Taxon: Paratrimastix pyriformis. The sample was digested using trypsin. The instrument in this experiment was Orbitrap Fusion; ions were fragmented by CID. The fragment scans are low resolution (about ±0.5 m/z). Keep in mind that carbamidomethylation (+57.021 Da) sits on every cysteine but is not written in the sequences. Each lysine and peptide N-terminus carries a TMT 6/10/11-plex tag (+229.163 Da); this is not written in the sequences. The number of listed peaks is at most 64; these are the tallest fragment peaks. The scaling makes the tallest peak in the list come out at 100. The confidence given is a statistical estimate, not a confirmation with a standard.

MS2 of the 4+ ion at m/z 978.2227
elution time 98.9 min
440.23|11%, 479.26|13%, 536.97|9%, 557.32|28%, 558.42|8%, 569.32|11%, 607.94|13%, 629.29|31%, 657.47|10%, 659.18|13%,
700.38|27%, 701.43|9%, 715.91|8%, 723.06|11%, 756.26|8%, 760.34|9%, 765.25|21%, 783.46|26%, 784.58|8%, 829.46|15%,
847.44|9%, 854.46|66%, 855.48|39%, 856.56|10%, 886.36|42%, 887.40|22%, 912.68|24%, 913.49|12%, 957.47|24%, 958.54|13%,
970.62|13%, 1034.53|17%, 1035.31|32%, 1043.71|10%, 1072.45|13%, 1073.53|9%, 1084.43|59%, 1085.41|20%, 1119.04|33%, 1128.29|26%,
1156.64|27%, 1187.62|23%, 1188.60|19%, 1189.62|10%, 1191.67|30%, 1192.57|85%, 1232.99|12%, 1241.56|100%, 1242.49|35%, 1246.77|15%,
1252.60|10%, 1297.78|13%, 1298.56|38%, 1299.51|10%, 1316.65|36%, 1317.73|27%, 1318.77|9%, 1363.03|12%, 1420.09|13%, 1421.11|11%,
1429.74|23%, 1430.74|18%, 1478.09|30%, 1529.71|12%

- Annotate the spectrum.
  440.23 -> y3 +QHR; 569.32 -> y4 +E; 700.38 -> y5 +M; 829.46 -> y6 +E; 886.36 -> y7 +G; 957.47 -> y8 +A; 479.26 -> y8(2+); 1072.45 -> y9 +D; 536.97 -> y9(2+); 1187.62 -> y10 +D; 1316.65 -> y11 +E; 1429.74 -> y12 +I; 557.32 -> b3 +VVE; 783.46 -> b5 +PE; 854.46 -> b6 +A; 912.68 -> b12(2+); 1034.53 -> b14(2+) +DE; 1084.43 -> b15(2+) +V; 1191.67 -> b18(2+) +SGA; 1241.56 -> b19(2+) +V; 1297.78 -> b20(2+) +I; 1420.09 -> b22(2+) +ED; 1298.56 -> y11-H2O; 558.42 -> b3 13C; 701.43 -> y5 13C; 784.58 -> b5 13C; 855.48 -> b6 13C; 887.40 -> y7 13C; 958.54 -> y8 13C; 1073.53 -> y9 13C; 1188.60 -> y10 13C; 1299.51 -> y11-H2O 13C; 1317.73 -> y11 13C; 1430.74 -> y12 13C

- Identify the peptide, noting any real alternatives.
  VVEPEAPQEEEKDEVSGAVIEDDAGEMEQHR - secure

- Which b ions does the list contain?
  b3, b5, b6, b12, b14, b15, b18, b19, b20 and b22.

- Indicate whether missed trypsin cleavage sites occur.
  1 (after K12).

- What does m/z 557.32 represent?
  The signal at m/z 557.32 is annotated b3: the first 3 residues (VVE), charge 1+.

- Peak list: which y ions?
  y3, y4, y5, y6, y7, y8, y9, y10, y11 and y12.